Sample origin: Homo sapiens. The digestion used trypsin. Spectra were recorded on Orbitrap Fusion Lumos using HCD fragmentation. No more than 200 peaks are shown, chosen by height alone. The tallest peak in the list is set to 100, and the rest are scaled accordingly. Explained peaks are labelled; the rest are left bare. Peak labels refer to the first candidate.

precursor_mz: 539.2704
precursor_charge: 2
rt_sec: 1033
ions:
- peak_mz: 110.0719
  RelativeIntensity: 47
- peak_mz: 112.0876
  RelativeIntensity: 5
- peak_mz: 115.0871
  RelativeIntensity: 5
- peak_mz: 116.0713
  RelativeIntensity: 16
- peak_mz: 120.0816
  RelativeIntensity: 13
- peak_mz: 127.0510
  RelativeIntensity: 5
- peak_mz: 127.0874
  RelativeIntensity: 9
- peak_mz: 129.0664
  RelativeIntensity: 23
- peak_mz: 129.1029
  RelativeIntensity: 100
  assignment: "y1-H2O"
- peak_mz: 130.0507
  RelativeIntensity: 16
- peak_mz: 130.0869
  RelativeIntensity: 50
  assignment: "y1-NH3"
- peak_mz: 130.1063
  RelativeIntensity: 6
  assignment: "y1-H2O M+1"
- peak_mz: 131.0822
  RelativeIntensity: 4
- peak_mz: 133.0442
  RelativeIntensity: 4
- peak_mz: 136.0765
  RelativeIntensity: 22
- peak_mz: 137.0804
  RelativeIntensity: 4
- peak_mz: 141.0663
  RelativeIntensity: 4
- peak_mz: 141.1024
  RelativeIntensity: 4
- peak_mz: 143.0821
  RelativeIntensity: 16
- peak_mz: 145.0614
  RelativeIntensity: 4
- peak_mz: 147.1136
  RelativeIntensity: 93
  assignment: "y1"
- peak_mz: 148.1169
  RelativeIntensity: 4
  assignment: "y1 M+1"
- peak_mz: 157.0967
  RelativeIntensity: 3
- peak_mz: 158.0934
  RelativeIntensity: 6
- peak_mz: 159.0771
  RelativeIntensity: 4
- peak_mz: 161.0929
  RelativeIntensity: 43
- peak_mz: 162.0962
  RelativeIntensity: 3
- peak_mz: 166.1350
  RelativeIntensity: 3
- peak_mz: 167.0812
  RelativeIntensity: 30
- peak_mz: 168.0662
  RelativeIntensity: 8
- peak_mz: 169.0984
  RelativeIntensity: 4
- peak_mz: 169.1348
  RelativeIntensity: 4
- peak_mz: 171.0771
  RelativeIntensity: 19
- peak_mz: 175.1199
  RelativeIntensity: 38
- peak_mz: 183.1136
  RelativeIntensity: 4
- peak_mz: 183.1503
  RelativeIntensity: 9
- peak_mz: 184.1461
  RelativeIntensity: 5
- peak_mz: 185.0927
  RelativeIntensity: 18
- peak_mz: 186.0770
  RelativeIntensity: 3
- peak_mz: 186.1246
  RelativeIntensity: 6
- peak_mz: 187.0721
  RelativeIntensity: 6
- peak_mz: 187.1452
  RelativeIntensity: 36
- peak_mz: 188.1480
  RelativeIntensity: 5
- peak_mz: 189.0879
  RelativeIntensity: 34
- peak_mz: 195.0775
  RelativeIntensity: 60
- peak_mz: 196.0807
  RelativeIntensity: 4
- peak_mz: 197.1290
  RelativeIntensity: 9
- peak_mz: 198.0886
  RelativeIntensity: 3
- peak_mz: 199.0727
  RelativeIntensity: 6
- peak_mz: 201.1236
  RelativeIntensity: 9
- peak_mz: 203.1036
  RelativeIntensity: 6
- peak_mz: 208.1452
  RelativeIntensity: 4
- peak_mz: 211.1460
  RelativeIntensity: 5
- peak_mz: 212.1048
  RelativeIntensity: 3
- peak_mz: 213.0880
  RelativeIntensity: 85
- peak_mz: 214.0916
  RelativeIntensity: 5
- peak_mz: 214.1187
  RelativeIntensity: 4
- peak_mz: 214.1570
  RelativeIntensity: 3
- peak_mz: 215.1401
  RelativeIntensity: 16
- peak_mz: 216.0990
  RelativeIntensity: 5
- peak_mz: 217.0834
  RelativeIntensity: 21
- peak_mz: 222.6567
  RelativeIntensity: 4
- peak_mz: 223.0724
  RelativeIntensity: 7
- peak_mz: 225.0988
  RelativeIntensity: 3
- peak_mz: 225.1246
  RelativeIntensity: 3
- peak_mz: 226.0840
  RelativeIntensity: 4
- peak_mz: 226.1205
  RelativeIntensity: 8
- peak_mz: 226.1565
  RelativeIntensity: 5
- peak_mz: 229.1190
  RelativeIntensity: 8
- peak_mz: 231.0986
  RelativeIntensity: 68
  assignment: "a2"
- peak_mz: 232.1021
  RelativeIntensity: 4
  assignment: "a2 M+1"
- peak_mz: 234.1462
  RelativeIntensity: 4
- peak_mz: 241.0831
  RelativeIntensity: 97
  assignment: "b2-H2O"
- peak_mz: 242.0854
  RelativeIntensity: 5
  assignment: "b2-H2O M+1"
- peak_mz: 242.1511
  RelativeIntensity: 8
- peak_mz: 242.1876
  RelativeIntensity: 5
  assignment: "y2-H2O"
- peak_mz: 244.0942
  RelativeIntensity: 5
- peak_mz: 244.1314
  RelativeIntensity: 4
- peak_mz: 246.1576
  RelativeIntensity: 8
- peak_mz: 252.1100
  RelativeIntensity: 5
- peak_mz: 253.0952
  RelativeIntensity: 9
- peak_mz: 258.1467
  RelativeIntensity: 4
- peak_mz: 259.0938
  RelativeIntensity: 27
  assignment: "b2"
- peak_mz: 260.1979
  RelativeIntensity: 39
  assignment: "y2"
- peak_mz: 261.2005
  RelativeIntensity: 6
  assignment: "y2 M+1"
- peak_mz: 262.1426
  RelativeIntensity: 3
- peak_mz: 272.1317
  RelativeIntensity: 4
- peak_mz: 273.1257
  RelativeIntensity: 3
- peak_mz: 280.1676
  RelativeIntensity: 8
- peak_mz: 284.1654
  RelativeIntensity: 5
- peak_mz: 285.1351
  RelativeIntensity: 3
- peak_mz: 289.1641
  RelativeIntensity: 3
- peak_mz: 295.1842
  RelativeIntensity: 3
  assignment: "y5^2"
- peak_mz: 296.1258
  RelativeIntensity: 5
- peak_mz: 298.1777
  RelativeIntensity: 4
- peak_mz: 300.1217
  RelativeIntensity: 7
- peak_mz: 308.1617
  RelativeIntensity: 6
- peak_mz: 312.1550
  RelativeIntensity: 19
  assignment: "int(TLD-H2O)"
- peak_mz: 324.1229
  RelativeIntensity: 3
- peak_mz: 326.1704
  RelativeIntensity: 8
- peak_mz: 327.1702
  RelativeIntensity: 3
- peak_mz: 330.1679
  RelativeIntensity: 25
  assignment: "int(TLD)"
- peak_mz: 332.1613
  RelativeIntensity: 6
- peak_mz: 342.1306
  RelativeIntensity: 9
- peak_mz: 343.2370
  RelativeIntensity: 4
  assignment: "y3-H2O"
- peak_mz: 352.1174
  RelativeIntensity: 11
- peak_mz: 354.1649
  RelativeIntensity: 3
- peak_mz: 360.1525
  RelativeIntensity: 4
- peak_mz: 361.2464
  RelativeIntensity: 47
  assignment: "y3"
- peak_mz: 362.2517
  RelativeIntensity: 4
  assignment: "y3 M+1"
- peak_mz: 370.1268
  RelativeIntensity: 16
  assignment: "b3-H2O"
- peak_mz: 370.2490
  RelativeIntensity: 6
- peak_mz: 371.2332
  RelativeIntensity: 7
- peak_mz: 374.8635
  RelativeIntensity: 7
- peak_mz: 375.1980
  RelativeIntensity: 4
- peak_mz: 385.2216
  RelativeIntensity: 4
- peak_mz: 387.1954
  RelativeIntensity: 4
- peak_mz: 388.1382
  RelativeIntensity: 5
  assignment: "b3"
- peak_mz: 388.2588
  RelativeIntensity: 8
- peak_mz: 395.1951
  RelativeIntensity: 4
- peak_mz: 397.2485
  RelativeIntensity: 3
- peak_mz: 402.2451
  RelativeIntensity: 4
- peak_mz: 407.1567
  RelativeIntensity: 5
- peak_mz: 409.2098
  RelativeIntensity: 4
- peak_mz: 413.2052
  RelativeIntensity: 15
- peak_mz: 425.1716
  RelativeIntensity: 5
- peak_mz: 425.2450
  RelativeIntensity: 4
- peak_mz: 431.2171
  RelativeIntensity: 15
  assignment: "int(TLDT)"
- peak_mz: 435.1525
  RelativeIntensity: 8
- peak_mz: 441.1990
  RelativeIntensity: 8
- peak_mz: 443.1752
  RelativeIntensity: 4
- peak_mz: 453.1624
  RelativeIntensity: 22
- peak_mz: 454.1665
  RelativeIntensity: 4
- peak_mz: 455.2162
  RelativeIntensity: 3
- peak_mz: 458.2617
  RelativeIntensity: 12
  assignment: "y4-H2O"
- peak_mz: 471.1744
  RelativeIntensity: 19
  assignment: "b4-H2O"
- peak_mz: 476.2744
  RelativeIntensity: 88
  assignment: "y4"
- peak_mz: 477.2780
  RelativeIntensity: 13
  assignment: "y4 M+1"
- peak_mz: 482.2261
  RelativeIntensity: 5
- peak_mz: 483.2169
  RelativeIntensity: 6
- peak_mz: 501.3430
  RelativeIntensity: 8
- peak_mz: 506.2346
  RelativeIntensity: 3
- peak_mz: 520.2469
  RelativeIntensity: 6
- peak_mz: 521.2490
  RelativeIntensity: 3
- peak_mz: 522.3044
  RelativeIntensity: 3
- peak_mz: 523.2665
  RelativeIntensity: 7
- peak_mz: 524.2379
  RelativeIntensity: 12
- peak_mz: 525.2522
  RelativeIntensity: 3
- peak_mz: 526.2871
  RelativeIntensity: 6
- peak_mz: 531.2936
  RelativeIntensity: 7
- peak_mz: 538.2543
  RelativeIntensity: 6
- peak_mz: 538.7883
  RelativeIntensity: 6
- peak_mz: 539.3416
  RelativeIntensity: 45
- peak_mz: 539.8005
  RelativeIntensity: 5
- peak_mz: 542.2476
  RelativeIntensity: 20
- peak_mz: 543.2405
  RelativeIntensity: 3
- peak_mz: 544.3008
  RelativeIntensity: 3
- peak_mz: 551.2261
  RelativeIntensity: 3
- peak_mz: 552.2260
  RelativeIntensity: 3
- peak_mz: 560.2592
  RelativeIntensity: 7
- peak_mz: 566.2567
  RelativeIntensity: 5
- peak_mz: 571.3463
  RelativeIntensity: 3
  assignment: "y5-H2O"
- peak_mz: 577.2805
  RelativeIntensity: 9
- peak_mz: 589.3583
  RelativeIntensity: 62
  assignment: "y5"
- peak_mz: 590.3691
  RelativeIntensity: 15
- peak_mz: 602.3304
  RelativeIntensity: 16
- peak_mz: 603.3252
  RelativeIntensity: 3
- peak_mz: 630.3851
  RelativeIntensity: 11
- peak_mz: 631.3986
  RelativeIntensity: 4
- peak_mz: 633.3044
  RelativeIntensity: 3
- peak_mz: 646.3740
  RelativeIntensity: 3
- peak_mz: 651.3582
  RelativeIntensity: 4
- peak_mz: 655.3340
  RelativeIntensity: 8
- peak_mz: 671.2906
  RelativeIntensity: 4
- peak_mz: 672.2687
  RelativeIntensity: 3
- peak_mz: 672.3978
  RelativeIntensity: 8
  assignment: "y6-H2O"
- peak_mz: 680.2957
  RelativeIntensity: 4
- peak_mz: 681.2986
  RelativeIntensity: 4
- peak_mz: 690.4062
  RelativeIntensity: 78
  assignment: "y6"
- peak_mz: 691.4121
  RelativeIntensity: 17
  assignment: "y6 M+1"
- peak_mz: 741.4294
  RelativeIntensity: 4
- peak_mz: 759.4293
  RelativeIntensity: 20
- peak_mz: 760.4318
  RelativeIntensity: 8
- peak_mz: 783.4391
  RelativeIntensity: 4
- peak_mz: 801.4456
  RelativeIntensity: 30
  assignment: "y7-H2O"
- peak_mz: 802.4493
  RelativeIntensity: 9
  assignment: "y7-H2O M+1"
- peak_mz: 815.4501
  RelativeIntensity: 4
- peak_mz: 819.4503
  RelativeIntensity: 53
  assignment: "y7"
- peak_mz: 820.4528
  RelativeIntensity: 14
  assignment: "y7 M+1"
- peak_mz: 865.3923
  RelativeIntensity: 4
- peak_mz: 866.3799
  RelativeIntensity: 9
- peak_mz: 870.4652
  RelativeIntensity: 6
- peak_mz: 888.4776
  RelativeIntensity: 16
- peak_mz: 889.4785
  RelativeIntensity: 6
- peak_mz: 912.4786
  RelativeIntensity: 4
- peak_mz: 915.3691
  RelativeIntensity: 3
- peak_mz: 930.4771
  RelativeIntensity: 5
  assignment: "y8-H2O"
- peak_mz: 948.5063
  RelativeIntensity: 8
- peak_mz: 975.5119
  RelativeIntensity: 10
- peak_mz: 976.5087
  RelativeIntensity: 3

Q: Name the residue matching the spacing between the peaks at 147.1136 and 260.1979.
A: Gap: 113.0843 | Match: leucine or isoleucine (L/I) | Residue mass: 113.0841

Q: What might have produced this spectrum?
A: EEETLDTIK
Reliability: confident, 99%
Alternative assignments: none
Further peaks fit a co-eluting peptide: TSEEELQLK/2 at m/z 538.78, with 189.09 [b2], 388.26 [y3], 501.34 [y4], 630.39 [y5], 759.43 [y6], 888.48 [y7]